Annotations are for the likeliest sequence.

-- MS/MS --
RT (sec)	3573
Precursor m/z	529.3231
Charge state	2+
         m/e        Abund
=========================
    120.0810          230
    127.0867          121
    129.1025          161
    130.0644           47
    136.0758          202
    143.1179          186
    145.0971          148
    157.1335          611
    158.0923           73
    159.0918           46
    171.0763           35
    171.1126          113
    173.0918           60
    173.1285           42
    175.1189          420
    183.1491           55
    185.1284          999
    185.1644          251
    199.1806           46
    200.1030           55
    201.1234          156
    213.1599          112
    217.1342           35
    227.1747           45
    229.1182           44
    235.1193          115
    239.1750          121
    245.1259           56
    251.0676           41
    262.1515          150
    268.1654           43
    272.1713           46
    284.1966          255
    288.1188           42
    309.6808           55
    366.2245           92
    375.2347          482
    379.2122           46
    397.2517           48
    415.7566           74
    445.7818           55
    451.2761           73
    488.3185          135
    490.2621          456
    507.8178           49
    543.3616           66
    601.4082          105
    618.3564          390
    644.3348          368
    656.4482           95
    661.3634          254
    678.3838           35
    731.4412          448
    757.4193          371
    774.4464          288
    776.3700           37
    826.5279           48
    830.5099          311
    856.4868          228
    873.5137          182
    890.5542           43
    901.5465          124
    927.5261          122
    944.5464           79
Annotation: -
Best hit: unassigned
Observed mass: 1056.632 Da

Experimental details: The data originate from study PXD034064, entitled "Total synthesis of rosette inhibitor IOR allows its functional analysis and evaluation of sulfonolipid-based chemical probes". The digest was prepared with trypsin.